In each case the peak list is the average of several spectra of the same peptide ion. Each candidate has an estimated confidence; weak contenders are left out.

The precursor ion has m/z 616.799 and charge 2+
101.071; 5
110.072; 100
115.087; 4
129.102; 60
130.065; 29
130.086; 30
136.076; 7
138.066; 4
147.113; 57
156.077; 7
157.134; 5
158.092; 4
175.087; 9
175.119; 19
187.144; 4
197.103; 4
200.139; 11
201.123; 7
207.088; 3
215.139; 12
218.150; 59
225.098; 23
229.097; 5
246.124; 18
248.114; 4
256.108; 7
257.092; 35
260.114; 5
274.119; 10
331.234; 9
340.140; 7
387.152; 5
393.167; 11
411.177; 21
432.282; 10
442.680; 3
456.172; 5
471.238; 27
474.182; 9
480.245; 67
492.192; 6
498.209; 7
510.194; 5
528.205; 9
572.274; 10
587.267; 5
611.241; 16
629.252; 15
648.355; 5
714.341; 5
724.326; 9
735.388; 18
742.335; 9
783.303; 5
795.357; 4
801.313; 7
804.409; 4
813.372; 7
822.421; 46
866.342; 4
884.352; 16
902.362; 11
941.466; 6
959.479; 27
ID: AW[Oxidation]HSSSETIAK
Estimated confidence: confident, 99%
Formula: C53H81N15O19 | From protein: Alkyl hydroperoxide reductase C (ahpC, P0AE08) | Organism: Escherichia coli
Peaks accounted for: 147.113 -> y1, 218.150 -> y2, 331.234 -> y3, 432.282 -> y4, 648.355 -> y6, 735.388 -> y7, 822.421 -> y8, 959.479 -> y9, 480.245 -> y9++, 274.119 -> b2, 411.177 -> b3, 498.209 -> b4, 801.313 -> b7, 902.362 -> b8, 129.102 -> y1-H2O, 130.086 -> y1-NH3, 200.139 -> y2-H2O, 201.123 -> y2-NH3, 804.409 -> y8-H2O, 941.466 -> y9-H2O, 471.238 -> y9-H2O++, 572.274 -> y10-H2O++, 256.108 -> b2-H2O, 393.167 -> b3-H2O, 783.303 -> b7-H2O, 884.352 -> b8-H2O, 442.680 -> b8-H2O++, 246.124 -> a2, 187.144 -> internal TI-CO, 197.103 -> internal HS-CO, 207.088 -> internal HS-H2O, 215.139 -> internal TI, 225.098 -> internal HS, 340.140 -> internal W[Oxidation]H, 110.072 -> imm. H

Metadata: The sample under study is from Escherichia coli. Fragmented by HCD.